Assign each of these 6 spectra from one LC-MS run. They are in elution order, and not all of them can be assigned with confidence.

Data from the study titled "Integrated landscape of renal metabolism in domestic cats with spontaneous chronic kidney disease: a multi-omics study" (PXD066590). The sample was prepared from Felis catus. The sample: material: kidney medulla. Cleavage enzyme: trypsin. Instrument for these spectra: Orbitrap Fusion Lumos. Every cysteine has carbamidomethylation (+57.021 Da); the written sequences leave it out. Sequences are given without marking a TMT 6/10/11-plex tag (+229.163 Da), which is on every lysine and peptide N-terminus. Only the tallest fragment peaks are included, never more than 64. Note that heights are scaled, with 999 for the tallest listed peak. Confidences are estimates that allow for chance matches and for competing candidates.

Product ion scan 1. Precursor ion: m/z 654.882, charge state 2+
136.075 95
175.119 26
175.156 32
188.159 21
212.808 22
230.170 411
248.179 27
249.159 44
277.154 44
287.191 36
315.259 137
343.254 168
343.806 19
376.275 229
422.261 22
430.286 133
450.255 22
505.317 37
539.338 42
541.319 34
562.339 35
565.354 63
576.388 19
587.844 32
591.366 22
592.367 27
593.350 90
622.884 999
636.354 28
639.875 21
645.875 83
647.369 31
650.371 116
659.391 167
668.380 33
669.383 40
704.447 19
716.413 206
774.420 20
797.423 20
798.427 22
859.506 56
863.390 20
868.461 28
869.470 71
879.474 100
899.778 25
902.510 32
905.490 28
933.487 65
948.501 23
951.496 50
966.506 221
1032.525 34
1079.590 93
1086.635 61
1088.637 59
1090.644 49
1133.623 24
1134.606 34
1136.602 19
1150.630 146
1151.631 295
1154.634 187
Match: LSYGPGEK
Estimated probability: 99%
Fragment assignments:
136.075  immonium Y
230.170  tag ion
315.259  a1
343.254  b1
376.275  y1
430.286  b2
505.317  y2
562.339  y3
565.354  a3
593.350  b3
645.875  precursor-H2O++
650.371  b4
659.391  y4
716.413  y5
879.474  y6
905.490  a7
933.487  b7
948.501  y7-H2O
966.506  y7

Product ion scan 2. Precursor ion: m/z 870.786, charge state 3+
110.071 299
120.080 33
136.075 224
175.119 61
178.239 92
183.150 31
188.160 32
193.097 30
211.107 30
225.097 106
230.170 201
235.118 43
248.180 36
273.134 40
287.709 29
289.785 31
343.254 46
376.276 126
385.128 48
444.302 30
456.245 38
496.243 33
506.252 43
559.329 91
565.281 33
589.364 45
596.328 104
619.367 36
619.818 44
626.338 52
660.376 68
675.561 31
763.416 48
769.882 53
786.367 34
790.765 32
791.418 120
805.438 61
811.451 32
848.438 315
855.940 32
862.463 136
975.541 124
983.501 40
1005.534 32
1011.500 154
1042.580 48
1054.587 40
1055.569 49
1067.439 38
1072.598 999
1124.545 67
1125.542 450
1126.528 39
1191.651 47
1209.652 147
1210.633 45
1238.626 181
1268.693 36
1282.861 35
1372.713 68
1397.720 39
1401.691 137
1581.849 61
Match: TLDTMGYNLYHPLGSELTSIR
Estimated probability: 98%
Fragment assignments:
110.071  immonium H
136.075  immonium Y
175.119  y1
230.170  tag ion
235.118  internal-HP
444.302  b2
559.329  b3
589.364  y5
596.328  y11-H2O++
660.376  b4
763.416  a5
769.882  b11++
791.418  b5
805.438  y7
848.438  b6
862.463  y8
975.541  y9
983.501  a7
1011.500  b7
1054.587  y10-H2O
1055.569  y10-NH3
1072.598  y10
1125.542  b8
1191.651  y11-H2O
1209.652  y11
1210.633  a9
1238.626  b9
1372.713  y12
1401.691  b10
1581.849  y14-H2O

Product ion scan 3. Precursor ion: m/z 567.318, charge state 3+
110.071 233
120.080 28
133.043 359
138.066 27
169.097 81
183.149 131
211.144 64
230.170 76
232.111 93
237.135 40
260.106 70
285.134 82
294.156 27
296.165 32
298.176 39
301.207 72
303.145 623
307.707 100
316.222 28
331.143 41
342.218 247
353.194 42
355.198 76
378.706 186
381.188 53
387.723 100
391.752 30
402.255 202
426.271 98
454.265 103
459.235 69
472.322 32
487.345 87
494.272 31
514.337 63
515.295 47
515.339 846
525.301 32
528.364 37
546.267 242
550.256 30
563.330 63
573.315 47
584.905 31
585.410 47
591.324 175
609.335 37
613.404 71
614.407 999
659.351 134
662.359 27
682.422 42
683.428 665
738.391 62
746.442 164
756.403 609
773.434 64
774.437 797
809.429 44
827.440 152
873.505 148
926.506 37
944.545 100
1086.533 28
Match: ITAVCNFLTYIR
Estimated probability: 75%
Fragment assignments:
120.080  immonium F
133.043  immonium C(cam)
230.170  tag ion
331.143  internal-AVC
487.345  a3
515.339  b3
614.407  b4
746.442  a5
774.437  b5
926.506  y7
1086.533  y8

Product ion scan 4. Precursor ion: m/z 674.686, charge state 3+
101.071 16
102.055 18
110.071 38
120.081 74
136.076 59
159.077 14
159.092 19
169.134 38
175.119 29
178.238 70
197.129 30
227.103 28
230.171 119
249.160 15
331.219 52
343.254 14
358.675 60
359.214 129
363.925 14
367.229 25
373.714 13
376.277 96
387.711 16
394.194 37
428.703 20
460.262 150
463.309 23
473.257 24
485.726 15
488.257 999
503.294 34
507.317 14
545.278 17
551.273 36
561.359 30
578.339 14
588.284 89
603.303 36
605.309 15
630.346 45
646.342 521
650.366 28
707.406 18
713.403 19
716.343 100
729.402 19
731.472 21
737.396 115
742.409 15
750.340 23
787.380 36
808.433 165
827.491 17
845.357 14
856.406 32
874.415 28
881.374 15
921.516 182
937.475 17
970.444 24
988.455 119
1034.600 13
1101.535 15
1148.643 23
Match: GDADQASNILASFGLSAR
Estimated probability: 99%
Fragment assignments:
101.071  immonium Q
120.081  immonium F
175.119  y1
230.171  tag ion
473.257  b3
503.294  y5
588.284  b4
650.366  y6
716.343  b5
737.396  y7
787.380  b6
808.433  y8
856.406  b7-H2O
874.415  b7
921.516  y9
970.444  b8-H2O
988.455  b8
1034.600  y10
1101.535  b9
1148.643  y11

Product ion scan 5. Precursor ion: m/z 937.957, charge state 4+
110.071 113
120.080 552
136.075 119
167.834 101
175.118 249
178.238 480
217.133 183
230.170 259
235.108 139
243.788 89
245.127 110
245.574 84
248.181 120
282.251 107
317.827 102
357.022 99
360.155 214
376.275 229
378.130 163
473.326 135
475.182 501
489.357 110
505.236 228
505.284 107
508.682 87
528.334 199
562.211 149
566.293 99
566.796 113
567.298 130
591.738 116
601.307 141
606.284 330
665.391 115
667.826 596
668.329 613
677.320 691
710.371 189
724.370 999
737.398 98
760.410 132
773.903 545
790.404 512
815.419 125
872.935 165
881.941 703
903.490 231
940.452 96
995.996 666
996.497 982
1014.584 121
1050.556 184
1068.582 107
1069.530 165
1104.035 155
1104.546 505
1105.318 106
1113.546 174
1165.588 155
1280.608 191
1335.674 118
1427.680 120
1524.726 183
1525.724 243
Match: QVAHLGCHSDLVTDLDFSPFDDFLLATGSADR
Estimated probability: 99%
Fragment assignments:
110.071  immonium H
120.080  immonium F
175.118  y1
217.133  internal-PF-CO
230.170  tag ion
235.108  internal-FS
245.127  internal-PF
360.155  internal-PFD
378.130  internal-FDD
475.182  internal-PFDD
505.236  y5
528.334  b3
566.796  b8++
567.298  b8++ isotope
601.307  b9-H2O++
606.284  y6
665.391  b4
667.826  b10++
668.329  b10++ isotope
677.320  y7
724.370  b11++
773.903  b12++
790.404  y8
815.419  b13-H2O++
872.935  b14-H2O++
881.941  b14++
903.490  y9
995.996  b16++
996.497  b16++ isotope
1050.556  y10
1069.530  b17++
1104.035  b18-H2O++
1165.588  y11
1280.608  y12
1427.680  y13
1524.726  y14
1525.724  y14 isotope

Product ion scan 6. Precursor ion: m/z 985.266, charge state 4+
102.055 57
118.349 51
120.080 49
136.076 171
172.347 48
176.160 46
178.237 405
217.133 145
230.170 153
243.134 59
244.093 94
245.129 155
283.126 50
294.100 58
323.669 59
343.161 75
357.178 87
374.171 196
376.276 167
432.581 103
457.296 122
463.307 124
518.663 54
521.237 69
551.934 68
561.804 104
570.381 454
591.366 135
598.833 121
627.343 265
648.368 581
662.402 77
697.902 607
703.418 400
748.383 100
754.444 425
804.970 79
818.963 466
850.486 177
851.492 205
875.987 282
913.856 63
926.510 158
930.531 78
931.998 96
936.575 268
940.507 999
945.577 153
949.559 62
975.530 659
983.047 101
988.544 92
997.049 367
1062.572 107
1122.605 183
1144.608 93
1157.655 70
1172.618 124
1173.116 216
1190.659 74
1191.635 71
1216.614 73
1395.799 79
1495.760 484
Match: SAIRDNNPVVVLENELMYGVPFEFPSEAQSK
Estimated probability: 99%
Fragment assignments:
102.055  immonium E
120.080  immonium F
136.076  immonium Y
217.133  internal-PF-CO
230.170  tag ion
243.134  internal-LE
244.093  internal-EN
245.129  internal-PF
357.178  internal-LEN
374.171  internal-PFE
376.276  y1
463.307  y2
521.237  internal-PFEF
561.804  y8++
591.366  y3
598.833  b9++
648.368  b10++
662.402  y4
697.902  b11++
748.383  y11++
754.444  b12++
818.963  b13++
875.987  b14++
931.998  b15-NH3++
940.507  b15++
975.530  y7
988.544  b16-NH3++
997.049  b16++
1062.572  b17++
1122.605  y8
1172.618  b19++
1173.116  b19++ isotope
1495.760  y11
Probably mixed in: NIIPFDQMTIEDLNEVFPETK (3+), giving b2 457.296, b3 570.381, y4 703.418, y5 850.486, y6 949.559